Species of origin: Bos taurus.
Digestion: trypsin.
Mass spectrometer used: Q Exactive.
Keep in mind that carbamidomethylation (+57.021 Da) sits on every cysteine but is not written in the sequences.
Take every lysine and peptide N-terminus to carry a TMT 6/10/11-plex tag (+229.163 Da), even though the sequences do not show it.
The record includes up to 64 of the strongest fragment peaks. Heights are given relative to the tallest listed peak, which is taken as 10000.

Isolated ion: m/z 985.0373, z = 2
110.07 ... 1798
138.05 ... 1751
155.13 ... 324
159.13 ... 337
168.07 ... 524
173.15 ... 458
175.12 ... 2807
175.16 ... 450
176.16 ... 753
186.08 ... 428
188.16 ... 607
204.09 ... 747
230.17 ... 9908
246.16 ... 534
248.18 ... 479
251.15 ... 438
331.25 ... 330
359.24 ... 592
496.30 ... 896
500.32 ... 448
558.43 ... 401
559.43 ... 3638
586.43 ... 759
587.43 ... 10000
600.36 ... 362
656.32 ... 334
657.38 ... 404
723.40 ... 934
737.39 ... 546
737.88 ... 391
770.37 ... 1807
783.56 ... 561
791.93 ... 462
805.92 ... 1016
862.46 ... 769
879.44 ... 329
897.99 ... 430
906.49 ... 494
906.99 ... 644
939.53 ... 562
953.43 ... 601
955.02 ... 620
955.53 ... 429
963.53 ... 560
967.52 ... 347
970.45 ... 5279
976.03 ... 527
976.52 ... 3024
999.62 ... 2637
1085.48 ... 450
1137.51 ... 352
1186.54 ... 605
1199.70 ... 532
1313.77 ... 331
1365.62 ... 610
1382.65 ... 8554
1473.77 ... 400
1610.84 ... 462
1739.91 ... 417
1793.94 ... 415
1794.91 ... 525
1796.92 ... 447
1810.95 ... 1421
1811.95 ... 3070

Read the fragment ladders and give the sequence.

The precursor sits at m/z 985.0373 with charge 2+, so the neutral mass is 1968.060 Da.

y series, reading in from the C-terminus, initial value water plus a proton (19.018):
y1 175.12: +156.10 = R
y2 246.16: +71.04 = A
y3 359.24: +113.08 = L/I
y4 496.30: +137.06 = H
y5 656.32: +160.02 = C(+57.02)
y6 770.37: +114.05 = N
y8 970.45: +200.08 = a gap (could be A + E, in either order)
y9 1085.48: +115.03 = D
y10 1186.54: +101.06 = T
y12 1382.65: +196.11 = a gap (could be P + V, in either order)
Final y -> MH+: 586.42 = K(+229.16) with the terminal +229.16

b series, N-terminal residue first, counted from a proton (1.007):
b1 587.43: +586.42 = K(+229.16) with the terminal +229.16
b3 783.56: +196.13 = a gap (could be P + V, in either order)
b5 999.62: +216.06 = a gap (could be D + T, or E + S, in either order)
b7 1199.70: +200.08 = a gap (could be A + E, in either order)
b9 1473.77: +274.07 = a gap (could be C(+57.02) + N, in either order)
b10 1610.84: +137.07 = H
MH+ less water exceeds the last b ion by 340.22, corresponding to a gap, not read here

Partial sequence: K[196.13 Da]TD[200.08 Da]NCHLAR. Any L could be I.

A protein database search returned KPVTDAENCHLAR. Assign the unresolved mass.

Gap 196.13 -> PV (196.121)
Gap 200.08 -> AE (200.080)
Its calculated mass is 1968.062 Da, and the precursor gives 1968.060.

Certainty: 99%
Identified fragments: 110.07 [imm. H], 175.12 [y1], 230.17 [tag ion], 246.16 [y2], 251.15 [HL internal], 359.24 [y3], 496.30 [y4], 559.43 [a1], 587.43 [b1], 600.36 [b7²⁺], 656.32 [y5], 657.38 [b8²⁺], 737.39 [b9²⁺], 770.37 [y6], 783.56 [b3], 805.92 [b10²⁺], 862.46 [b11²⁺], 897.99 [b12²⁺], 953.43 [y8-NH3], 970.45 [y8], 976.03 [prec-H2O²⁺], 976.52 [prec-NH3²⁺], 999.62 [b5], 1085.48 [y9], 1186.54 [y10], 1199.70 [b7], 1313.77 [b8], 1365.62 [y12-NH3], 1382.65 [y12], 1473.77 [b9], 1610.84 [b10]